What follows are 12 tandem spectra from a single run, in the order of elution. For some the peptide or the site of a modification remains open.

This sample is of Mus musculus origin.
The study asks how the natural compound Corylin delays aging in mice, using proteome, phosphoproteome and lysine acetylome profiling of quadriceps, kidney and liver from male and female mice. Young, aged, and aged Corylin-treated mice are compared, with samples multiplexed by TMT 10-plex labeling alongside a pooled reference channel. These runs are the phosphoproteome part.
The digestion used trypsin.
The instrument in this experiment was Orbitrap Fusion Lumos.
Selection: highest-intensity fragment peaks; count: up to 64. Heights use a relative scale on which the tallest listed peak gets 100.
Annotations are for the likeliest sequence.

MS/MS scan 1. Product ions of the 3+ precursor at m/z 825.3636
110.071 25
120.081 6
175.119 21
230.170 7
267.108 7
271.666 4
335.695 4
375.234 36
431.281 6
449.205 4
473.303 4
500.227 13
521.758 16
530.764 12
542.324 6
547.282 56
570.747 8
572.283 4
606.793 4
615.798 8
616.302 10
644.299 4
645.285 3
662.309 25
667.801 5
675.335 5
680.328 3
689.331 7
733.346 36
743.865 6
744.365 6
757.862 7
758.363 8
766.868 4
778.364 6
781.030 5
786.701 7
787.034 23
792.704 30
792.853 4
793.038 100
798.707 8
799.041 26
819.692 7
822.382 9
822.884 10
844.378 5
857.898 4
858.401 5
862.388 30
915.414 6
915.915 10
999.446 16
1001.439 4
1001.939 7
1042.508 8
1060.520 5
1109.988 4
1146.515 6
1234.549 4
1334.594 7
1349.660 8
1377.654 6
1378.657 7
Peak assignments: 110.071 is immonium H | 120.081 is immonium F | 175.119 is y1 | 230.170 is intact tag | 267.108 is internal HE | 271.666 is b3-H3PO4++ | 335.695 is b4-H3PO4++ | 375.234 is y3 | 449.205 is b5++ | 473.303 is b2 | 500.227 is y9++ | 521.758 is b7-H3PO4++ | 542.324 is b3-H3PO4 | 547.282 is y5 | 570.747 is b7++ | 572.283 is b8-H3PO4++ | 615.798 is b9-H3PO4++ | 616.302 is b9-H3PO4++ isotope | 644.299 is y6-H2O | 645.285 is y6-NH3 | 662.309 is y6 | 667.801 is y12++ | 689.331 is b10-H3PO4++ | 733.346 is y7 | 757.862 is b11-H3PO4++ | 758.363 is b11-H3PO4++ isotope | 792.704 is prec-H3PO4+++ | 819.692 is prec-NH3+++ | 822.382 is b12-H3PO4++ | 822.884 is b12-H3PO4++ isotope | 844.378 is y8-H2O | 857.898 is b13-H3PO4++ | 858.401 is b13-H3PO4++ isotope | 862.388 is y8 | 915.414 is b14-H3PO4++ | 915.915 is b14-H3PO4++ isotope | 999.446 is y9 | 1001.439 is b16-H3PO4++ | 1001.939 is b16-H3PO4++ isotope | 1042.508 is b7-H3PO4 | 1146.515 is y10 | 1334.594 is y12 | 1377.654 is b10-H3PO4 | 1378.657 is b10-H3PO4 isotope
Potential peptides:
1) [+229.1629]-SRS[+79.9663]QEQDTSFHEAN[+0.9840]GDTVR 90%

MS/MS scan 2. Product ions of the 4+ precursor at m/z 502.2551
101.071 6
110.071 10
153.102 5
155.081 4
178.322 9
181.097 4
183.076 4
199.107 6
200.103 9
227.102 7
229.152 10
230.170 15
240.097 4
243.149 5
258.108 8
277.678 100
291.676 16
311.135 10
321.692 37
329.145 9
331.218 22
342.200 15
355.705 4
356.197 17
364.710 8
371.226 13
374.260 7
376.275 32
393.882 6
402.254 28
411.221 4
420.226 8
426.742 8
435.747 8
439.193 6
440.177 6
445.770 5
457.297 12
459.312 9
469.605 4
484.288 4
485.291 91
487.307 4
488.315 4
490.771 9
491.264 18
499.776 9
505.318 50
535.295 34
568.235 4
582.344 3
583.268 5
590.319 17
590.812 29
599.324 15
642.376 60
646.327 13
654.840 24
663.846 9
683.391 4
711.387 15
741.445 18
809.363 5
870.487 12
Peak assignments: 101.071 is immonium Q | 110.071 is immonium H | 199.107 is internal PQ[+0.9840]-CO | 200.103 is internal QA | 227.102 is internal PQ[+0.9840] | 230.170 is intact tag | 258.108 is internal Q[+0.9840]Q | 321.692 is y3++ | 329.145 is internal Q[+0.9840]QA | 331.218 is b1 | 371.226 is y4++ | 374.260 is a2 | 376.275 is y1 | 402.254 is b2 | 426.742 is y5-H2O++ | 435.747 is y5++ | 485.291 is b3-H3PO4 | 487.307 is y2-H2O | 490.771 is y6-H2O++ | 491.264 is y6-NH3++ | 499.776 is y6++ | 505.318 is y2 | 535.295 is y7++ | 582.344 is b4-H3PO4 | 583.268 is b3 | 590.319 is y8-H2O++ | 590.812 is y8-NH3++ | 599.324 is y8++ | 642.376 is y3 | 654.840 is y9-H2O++ | 663.846 is y9++ | 711.387 is b5-H3PO4 | 741.445 is y4 | 809.363 is b5 | 870.487 is y5
Potential peptides:
1) [+229.1629]-TAT[+79.9663]PQ[+0.9840]QAQEVHEK[+229.1629] 90%

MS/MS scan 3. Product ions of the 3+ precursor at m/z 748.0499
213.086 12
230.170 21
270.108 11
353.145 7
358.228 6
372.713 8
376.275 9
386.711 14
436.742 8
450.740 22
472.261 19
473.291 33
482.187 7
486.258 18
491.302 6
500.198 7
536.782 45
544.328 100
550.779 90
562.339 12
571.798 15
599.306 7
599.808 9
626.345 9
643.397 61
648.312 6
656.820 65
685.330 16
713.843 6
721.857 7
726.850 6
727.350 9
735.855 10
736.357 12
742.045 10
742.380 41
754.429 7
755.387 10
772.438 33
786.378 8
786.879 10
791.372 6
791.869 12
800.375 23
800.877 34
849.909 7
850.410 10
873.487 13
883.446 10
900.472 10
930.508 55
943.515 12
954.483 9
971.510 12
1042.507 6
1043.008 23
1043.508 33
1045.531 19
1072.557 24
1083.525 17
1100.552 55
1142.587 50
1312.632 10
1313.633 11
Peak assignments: 213.086 is internal PD | 230.170 is intact tag | 270.108 is internal PDG | 358.228 is b1 | 376.275 is y1 | 386.711 is b4++ | 450.740 is b5++ | 473.291 is y2 | 486.258 is b6++ | 500.198 is internal PDGTE | 544.328 is y3 | 550.779 is b7++ | 571.798 is y9++ | 599.306 is b8++ | 599.808 is b8++ isotope | 626.345 is b3-NH3 | 643.397 is y4 | 648.312 is b9-NH3++ | 656.820 is b9++ | 685.330 is b10++ | 726.850 is b11-H2O++ | 727.350 is b11-H2O++ isotope | 735.855 is b11++ | 736.357 is b11++ isotope | 742.045 is prec-H2O+++ | 742.380 is prec-NH3+++ | 754.429 is y5-H2O | 755.387 is b4-NH3 | 772.438 is y5 | 791.372 is b12-H2O++ | 791.869 is b12-NH3++ | 800.375 is b12++ | 800.877 is b12++ isotope | 849.909 is b13++ | 850.410 is b13++ isotope | 873.487 is y6 | 883.446 is b5-NH3 | 900.472 is b5 | 930.508 is y7 | 943.515 is a6 | 954.483 is b6-NH3 | 971.510 is b6 | 1045.531 is y8 | 1072.557 is a7 | 1083.525 is b7-NH3 | 1100.552 is b7 | 1142.587 is y9 | 1312.632 is b9 | 1313.633 is b9 isotope
Potential peptides:
1) [+229.1629]-QREEQAEPDGTEVAD[-18.0106]K[+229.1629] 85%

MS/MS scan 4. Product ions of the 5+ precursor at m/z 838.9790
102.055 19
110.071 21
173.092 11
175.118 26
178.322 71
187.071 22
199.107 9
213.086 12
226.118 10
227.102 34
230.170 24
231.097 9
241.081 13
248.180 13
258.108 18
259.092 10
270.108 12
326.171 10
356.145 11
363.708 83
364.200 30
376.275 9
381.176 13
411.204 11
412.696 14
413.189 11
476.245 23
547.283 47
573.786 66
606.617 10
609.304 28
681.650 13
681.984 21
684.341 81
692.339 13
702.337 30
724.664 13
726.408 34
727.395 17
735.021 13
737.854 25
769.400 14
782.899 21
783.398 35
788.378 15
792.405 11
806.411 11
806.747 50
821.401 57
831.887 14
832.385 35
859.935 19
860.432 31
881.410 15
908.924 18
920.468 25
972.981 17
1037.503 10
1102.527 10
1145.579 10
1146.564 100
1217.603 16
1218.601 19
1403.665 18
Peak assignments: 102.055 is immonium E | 110.071 is immonium H | 173.092 is internal TA | 175.118 is y1 | 187.071 is internal EG | 199.107 is internal PT | 213.086 is internal TE-H2O | 226.118 is internal PQ | 227.102 is internal PE | 230.170 is intact tag | 231.097 is internal TE | 241.081 is internal EE-H2O | 258.108 is internal QE | 259.092 is internal EE | 326.171 is internal PQ[+0.9840]V | 356.145 is internal EEP | 363.708 is b4-H3PO4++ | 381.176 is internal EPGP | 411.204 is y7++ | 412.696 is b4++ | 476.245 is y4 | 547.283 is y5 | 573.786 is y10++ | 609.304 is y11++ | 684.341 is y6 | 702.337 is y13++ | 726.408 is b4-H3PO4 | 737.854 is y14++ | 782.899 is b11-H3PO4++ | 783.398 is b11-H3PO4++ isotope | 788.378 is y15++ | 821.401 is y7 | 831.887 is b11++ | 832.385 is b11++ isotope | 859.935 is b13-H3PO4++ | 860.432 is b13-H3PO4++ isotope | 881.410 is y17++ | 908.924 is b13++ | 920.468 is y8 | 1146.564 is y10 | 1217.603 is y11 | 1218.601 is y11 isotope | 1403.665 is y13
Potential peptides:
1) [+229.1629]-ERQT[+79.9663]PERPTEEPGPQEEEGETAGEAPQ[+0.9840]VHHAATER isolated at M+1 90%

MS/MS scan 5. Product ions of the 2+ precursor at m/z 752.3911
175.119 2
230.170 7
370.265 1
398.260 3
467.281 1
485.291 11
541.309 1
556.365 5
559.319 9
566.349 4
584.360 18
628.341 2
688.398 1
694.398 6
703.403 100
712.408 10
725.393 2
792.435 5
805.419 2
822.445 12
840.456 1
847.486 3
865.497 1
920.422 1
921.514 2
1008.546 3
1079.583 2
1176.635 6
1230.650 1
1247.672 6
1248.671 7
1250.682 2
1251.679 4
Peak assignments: 175.119 is y1 | 230.170 is intact tag | 370.265 is a2 | 398.260 is b2 | 467.281 is b3-H2O | 485.291 is b3 | 541.309 is y5-H2O | 556.365 is a4 | 559.319 is y5 | 566.349 is b4-H2O | 584.360 is b4 | 628.341 is y6-H3PO4 | 703.403 is prec-H3PO4++ | 725.393 is y7-H3PO4 | 822.445 is y8-H3PO4 | 847.486 is b7-H3PO4 | 920.422 is y8 | 921.514 is y9-H3PO4 | 1008.546 is y10-H3PO4 | 1079.583 is y11-H3PO4
Potential peptides:
1) [+229.1629]-PASVPPS[+79.9663]PSLSR 65%
2) [+229.1629]-PASVPPSPS[+79.9663]LSR 20%
3) [+229.1629]-PASVPPSPSLS[+79.9663]R 10%

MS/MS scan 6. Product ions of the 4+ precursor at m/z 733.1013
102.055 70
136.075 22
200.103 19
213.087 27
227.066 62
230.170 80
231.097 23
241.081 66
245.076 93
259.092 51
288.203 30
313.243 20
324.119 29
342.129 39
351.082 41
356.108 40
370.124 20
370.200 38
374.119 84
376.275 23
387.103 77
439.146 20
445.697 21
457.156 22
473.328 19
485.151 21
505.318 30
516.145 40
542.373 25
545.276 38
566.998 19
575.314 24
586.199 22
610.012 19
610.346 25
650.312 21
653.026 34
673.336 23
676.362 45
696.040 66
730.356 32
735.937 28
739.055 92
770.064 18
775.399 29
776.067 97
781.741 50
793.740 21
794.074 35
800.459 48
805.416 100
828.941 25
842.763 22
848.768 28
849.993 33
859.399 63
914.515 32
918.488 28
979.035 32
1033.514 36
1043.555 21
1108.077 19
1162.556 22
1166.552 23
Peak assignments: 102.055 is immonium E | 136.075 is immonium Y | 230.170 is intact tag | 288.203 is y2 | 545.276 is b3 | 575.314 is y5 | 650.312 is y11++ | 673.336 is b4 | 676.362 is y6 | 730.356 is b5 | 828.941 is y12++ | 859.399 is b6 | 918.488 is y8 | 1033.514 is y9 | 1162.556 is y10
Potential peptides:
1) [+229.1629]-AEDQGQ[+0.9840]YTC[+45.9877]K[+229.1629]HEDLETSAELR isolated at M+1 80%
2) [+229.1629]-AEDQGQYTC[+45.9877]K[+229.1629]HEDLETSAELR isolated at M+2 10%

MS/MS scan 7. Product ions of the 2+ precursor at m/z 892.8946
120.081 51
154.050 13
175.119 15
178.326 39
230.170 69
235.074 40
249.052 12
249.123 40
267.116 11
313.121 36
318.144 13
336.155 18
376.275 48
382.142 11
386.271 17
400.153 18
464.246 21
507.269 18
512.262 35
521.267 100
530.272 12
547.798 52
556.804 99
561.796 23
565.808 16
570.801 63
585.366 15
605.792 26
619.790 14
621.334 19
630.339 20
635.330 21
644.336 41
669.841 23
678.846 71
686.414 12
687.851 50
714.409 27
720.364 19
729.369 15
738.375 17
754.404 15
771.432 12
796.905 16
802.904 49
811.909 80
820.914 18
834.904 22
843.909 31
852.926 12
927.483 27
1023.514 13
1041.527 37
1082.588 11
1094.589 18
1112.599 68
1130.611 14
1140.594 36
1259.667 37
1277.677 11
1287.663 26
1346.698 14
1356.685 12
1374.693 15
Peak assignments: 120.081 is immonium F | 230.170 is intact tag | 249.123 is y2-CH4SO | 313.121 is y2 | 336.155 is y3-CH4SO | 382.142 is y3-H2O | 386.271 is b1 | 400.153 is y3 | 464.246 is b8-H3PO4++ | 521.267 is b9-H3PO4++ | 570.801 is b10-H3PO4++ | 585.366 is b4 | 619.790 is b10++ | 644.336 is b11-H3PO4++ | 686.414 is a5 | 687.851 is b12-H3PO4++ | 714.409 is b5 | 754.404 is b6-NH3 | 771.432 is b6 | 843.909 is prec-H3PO4++ | 927.483 is b8-H3PO4 | 1041.527 is b9-H3PO4 | 1140.594 is b10-H3PO4 | 1287.663 is b11-H3PO4 | 1374.693 is b12-H3PO4
Potential peptides:
1) [+229.1629]-RAGAEGSS[+79.9663]NVFSM[+15.9949]F 65%
2) [+229.1629]-RAGAEGS[+79.9663]SNVFSM[+15.9949]F 30%

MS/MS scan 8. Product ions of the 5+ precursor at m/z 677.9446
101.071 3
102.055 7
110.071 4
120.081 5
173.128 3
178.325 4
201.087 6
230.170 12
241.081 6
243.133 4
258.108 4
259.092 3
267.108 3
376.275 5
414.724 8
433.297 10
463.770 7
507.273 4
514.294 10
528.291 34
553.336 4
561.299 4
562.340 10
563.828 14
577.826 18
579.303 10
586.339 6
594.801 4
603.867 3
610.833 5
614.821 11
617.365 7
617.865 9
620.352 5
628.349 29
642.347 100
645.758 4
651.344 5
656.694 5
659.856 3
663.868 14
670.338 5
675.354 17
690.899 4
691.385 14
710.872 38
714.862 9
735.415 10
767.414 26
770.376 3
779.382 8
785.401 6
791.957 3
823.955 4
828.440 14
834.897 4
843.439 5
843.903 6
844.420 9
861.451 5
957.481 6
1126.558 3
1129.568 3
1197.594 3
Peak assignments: 101.071 is a1 | 102.055 is immonium E | 110.071 is immonium H | 230.170 is intact tag | 376.275 is y1 | 414.724 is y5++ | 433.297 is y2 | 562.340 is y3 | 579.303 is y8++ | 614.821 is y9++ | 670.338 is y10-H2O++ | 691.385 is y4 | 714.862 is y11++ | 770.376 is y12-H2O++ | 779.382 is y12++ | 785.401 is b12-NH3++ | 828.440 is y5 | 834.897 is y13-H2O++ | 843.903 is y13++ | 957.481 is y6
Potential peptides:
1) QIDQEK[+229.1629]SELQASLEEAEASLEHEEGK[+229.1629] 90%

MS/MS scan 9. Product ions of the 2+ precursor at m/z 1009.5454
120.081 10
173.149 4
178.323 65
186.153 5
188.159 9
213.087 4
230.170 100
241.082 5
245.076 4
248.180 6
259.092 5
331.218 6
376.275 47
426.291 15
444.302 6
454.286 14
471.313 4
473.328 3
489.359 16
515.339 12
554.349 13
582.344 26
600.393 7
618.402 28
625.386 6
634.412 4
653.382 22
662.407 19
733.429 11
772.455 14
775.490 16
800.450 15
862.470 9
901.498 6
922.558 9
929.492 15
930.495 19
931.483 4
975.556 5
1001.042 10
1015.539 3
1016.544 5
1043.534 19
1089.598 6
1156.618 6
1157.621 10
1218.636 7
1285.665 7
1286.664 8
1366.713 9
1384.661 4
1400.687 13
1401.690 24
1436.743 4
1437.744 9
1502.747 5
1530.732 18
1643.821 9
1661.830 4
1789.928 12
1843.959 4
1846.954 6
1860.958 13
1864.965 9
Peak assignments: 120.081 is immonium F | 230.170 is intact tag | 245.076 is internal ED | 376.275 is y1 | 426.291 is a2 | 454.286 is b2 | 489.359 is y2 | 554.349 is a3 | 582.344 is b3 | 600.393 is y3-H2O | 618.402 is y3 | 625.386 is a4 | 653.382 is b4 | 733.429 is y4 | 772.455 is a5 | 800.450 is b5 | 862.470 is y5 | 901.498 is a6 | 929.492 is b6 | 975.556 is y6 | 1015.539 is a7 | 1043.534 is b7 | 1089.598 is y7 | 1156.618 is b8 | 1218.636 is y8 | 1285.665 is b9 | 1286.664 is b9 isotope | 1400.687 is b10 | 1436.743 is y10
Potential peptides:
1) [+229.1629]-E[-18.0106]LQAFENIEDEIK[+229.1629] 90%

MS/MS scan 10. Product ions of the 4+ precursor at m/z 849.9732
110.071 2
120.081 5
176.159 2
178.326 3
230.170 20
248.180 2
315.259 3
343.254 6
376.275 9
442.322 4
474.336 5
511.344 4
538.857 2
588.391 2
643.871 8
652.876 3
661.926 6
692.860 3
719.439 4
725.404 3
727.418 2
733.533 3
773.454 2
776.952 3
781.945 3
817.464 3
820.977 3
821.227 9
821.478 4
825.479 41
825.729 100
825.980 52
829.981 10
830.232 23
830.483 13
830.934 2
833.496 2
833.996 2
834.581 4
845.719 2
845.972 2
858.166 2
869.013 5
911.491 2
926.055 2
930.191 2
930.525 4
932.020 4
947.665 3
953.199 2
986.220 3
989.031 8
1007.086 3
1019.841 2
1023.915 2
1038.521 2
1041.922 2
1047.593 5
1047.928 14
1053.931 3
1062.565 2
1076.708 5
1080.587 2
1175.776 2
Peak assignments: 120.081 is immonium F | 230.170 is intact tag | 315.259 is a1 | 343.254 is b1 | 376.275 is y1 | 442.322 is b2 | 474.336 is y4++ | 511.344 is b3-H3PO4 | 538.857 is y5++ | 588.391 is y6++ | 643.871 is b8-H3PO4++ | 661.926 is y7++ | 692.860 is b8++ | 719.439 is y8++ | 725.404 is b9-H3PO4++ | 727.418 is b5-H3PO4 | 733.533 is y2 | 776.952 is y9++ | 781.945 is b10-H3PO4++ | 817.464 is b11-H3PO4++ | 825.479 is prec-H3PO4++++ | 825.729 is prec-H3PO4++++ isotope | 825.980 is prec-H3PO4++++ 2nd isotope | 830.934 is b10++ | 833.496 is y10++ | 833.996 is y10++ isotope | 834.581 is y3 | 845.719 is prec-NH3++++ | 845.972 is prec-NH3++++ isotope | 858.166 is y16+++ | 869.013 is y11++ | 930.191 is y18+++ | 930.525 is y18+++ isotope | 947.665 is y4 | 989.031 is b14-H3PO4++ | 1007.086 is y13++ | 1062.565 is b15-H3PO4++ | 1076.708 is y5 | 1175.776 is y6
Potential peptides:
1) [+229.1629]-LVS[+79.9663]SESK[+229.1629]N[+0.9840]YIALDDFVELTK[+229.1629]K[+229.1629] 90%

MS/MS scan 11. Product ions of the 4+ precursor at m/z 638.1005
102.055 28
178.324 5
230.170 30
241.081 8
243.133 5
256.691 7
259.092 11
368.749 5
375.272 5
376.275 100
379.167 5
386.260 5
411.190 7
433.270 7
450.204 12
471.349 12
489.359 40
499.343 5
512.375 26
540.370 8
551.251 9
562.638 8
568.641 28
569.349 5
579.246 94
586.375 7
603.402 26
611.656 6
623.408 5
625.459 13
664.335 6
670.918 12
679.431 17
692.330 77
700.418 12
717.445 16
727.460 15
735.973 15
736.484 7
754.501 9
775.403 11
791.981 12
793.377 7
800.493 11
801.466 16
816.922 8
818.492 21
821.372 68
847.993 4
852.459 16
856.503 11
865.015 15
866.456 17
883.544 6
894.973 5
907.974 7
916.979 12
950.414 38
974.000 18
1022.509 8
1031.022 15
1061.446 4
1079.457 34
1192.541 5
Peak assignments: 102.055 is immonium E | 230.170 is intact tag | 241.081 is internal EE-H2O | 243.133 is internal EL | 259.092 is internal EE | 376.275 is y1 | 379.167 is b1 | 450.204 is b2 | 471.349 is y2-H2O | 489.359 is y2 | 540.370 is internal K[+229.1629]T[-18.0106]V | 551.251 is a3 | 579.246 is b3 | 586.375 is y3-NH3 | 603.402 is y3 | 664.335 is a4 | 670.918 is y8-NH3++ | 679.431 is y8++ | 692.330 is b4 | 700.418 is y4-NH3 | 717.445 is y4 | 727.460 is y9-NH3++ | 735.973 is y9++ | 775.403 is b9++ | 791.981 is y10-NH3++ | 793.377 is a5 | 800.493 is y10++ | 801.466 is y5-NH3 | 816.922 is b10++ | 818.492 is y5 | 821.372 is b5 | 856.503 is y11-NH3++ | 865.015 is y11++ | 866.456 is b11++ | 907.974 is b12-H2O++ | 916.979 is b12++ | 950.414 is b6 | 974.000 is b13++ | 1022.509 is b14-NH3++ | 1031.022 is b14++ | 1061.446 is b7-H2O | 1079.457 is b7 | 1192.541 is b8
Potential peptides:
1) [+229.1629]-C[+45.9877]AELEEELK[+229.1629]T[-18.0106]VTNNLK[+229.1629] 90%

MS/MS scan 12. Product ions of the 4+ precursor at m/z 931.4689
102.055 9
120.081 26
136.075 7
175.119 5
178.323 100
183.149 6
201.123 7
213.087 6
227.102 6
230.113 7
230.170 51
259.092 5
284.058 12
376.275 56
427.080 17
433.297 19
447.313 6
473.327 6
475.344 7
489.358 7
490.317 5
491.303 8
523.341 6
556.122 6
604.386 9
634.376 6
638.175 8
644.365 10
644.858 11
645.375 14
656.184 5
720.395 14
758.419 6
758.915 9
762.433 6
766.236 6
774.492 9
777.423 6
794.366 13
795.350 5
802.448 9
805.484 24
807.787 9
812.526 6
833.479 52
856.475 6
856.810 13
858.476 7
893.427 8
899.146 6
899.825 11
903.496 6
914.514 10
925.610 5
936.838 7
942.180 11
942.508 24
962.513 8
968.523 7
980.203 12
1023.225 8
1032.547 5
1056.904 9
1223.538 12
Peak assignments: 120.081 is immonium F | 136.075 is immonium Y | 230.170 is intact tag | 376.275 is y1 | 433.297 is y2 | 645.375 is y4 | 893.427 is b6 | 1223.538 is b9
Potential peptides:
1) [+229.1629]-NYDGDVQSDILAQGFGSLGLM[+15.9949]TSVLVC[+45.9877]PDGK[+229.1629] isolated at M+3 55%